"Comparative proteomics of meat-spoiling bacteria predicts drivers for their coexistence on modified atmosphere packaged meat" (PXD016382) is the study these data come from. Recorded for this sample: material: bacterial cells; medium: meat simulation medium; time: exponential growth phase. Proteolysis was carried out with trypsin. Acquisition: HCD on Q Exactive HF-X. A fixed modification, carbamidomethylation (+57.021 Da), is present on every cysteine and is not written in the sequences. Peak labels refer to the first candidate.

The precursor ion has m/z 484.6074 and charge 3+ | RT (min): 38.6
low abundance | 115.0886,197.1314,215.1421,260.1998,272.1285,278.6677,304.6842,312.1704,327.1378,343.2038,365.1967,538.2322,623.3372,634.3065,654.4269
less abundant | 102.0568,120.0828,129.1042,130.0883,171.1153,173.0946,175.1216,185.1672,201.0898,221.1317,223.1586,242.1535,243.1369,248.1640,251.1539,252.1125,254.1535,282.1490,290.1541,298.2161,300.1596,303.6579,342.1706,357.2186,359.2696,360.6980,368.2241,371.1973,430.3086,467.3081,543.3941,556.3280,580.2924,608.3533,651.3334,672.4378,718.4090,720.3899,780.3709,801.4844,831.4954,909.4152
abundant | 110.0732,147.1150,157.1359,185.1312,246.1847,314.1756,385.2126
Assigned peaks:
147.1150	y1
246.1847	y2
359.2696	y3
430.3086	y4
543.3941	y5
672.4378	y6
801.4844	y7
365.1967	b3
580.2924	b5
651.3334	b6
780.3709	b7
909.4152	b8
129.1042	y1-H2O
130.0883	y1-NH3
654.4269	y6-H2O
634.3065	b6-NH3
623.3372	a6
298.2161	LAI internal
314.1756	ELA internal
102.0568	Imm-E
110.0732	Imm-H
Proposed sequence: INHTNAEELAIVK
Assignment confidence: firm
Competing matches: none
Modifications: none
Monoisotopic mass: 1450.7780 Da
Intensity explained: 40%
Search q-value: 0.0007
Taxon: Brochothrix thermosphacta